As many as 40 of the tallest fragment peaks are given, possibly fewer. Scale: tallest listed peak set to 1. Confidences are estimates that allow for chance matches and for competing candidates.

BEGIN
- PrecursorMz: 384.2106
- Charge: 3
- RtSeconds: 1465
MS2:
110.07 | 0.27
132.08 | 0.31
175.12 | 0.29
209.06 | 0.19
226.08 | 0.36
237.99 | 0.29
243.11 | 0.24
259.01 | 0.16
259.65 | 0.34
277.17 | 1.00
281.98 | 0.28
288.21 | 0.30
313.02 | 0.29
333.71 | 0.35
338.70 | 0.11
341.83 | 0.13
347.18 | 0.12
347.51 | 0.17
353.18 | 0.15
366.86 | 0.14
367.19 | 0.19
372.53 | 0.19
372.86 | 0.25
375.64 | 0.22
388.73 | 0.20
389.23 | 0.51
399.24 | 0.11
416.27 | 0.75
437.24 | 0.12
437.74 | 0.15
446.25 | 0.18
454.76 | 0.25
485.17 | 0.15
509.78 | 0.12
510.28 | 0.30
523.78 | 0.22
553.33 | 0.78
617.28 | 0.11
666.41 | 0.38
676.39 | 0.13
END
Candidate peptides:
- NQNQLHQLR: 0.99
Mods: none | Calculated monoisotopic mass: 1149.6003 Da | Precursor error: +8.4 ppm | Matched intensity: 56% | Backbone bonds with an ion: 6 of 8
Explained peaks: 110.07 is immonium H, 175.12 is y1, 226.08 is b2-NH3, 243.11 is b2, 277.17 is y4 2+, 288.21 is y2, 333.71 is y5 2+, 389.23 is y6-NH3 2+, 399.24 is y3-NH3, 416.27 is y3, 446.25 is y7-NH3 2+, 454.76 is y7 2+, 510.28 is y8-NH3 2+, 553.33 is y4, 666.41 is y5

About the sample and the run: The sample was sourced from Homo sapiens. Peptides were fragmented with HCD.